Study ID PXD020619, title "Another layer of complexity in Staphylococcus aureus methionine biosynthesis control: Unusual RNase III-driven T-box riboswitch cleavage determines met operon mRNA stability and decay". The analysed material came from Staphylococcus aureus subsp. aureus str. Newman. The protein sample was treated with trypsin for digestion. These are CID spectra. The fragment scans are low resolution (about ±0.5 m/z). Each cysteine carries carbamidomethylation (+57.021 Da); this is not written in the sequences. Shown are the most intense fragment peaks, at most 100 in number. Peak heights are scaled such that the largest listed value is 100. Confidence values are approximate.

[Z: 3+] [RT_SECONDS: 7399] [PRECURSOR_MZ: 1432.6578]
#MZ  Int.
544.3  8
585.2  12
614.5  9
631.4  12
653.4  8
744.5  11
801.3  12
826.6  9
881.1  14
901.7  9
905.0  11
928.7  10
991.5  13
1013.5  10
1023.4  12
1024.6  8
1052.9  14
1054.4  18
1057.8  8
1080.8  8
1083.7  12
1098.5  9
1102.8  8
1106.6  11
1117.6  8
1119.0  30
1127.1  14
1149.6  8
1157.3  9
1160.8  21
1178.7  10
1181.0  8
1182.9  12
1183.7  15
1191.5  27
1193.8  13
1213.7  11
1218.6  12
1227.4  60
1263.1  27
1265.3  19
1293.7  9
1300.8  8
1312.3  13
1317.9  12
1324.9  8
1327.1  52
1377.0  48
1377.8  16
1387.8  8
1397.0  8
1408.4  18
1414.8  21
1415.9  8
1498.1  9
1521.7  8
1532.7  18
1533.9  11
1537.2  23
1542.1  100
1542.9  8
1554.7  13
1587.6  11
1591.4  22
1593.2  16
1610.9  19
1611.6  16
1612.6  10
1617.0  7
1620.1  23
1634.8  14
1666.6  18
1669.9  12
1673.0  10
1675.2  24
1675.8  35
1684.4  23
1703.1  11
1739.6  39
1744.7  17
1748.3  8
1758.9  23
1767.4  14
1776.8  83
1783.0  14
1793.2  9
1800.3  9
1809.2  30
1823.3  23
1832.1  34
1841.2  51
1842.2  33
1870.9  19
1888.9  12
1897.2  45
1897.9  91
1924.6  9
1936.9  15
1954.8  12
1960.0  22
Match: MADAILEGQQGVSDEEVAAEQNIDLDEK[Label:13C(6)15N(2)]EK[Label:13C(6)15N(2)]SEETEATEE, high
Mods: a heavy SILAC label on K28 and a heavy SILAC label on K30; Monoisotopic mass: 4294.9253 Da; Precursor mass error: +6.1 ppm; Intensity explained: 38%; Bonds covered: 18 of 38; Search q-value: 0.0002; Protein: Small ribosomal subunit protein uS2 (rpsB, A0A6B0D0C7); Taxon: Staphylococcus aureus; Measured neutral mass: 4294.952 Da; Order taken from the database: M1-D3, G11-V12, D14-E15, A19-E20, Q21-L25, E27-E35, T37-E39
Fragment annotation: 1554.7 y13; 1669.9 y14; 1127.1 y19++; 1227.4 y21++; 1263.1 y22++; 1312.3 y23++; 1377.0 y24++; 1542.1 y27++; 1080.8 y29+++; 1684.4 y30++; 1748.3 y31++; 1776.8 y32++; 1841.2 y33++; 1954.8 y35++; 1327.1 y36+++; 744.5 b7; 801.3 b8; 1213.7 b12; 1300.8 b13; 1924.6 b35++; 1960.0 b36++; 1013.5 b20-H2O++; 1744.7 b32++ or a17; 1897.9 y16 or y34++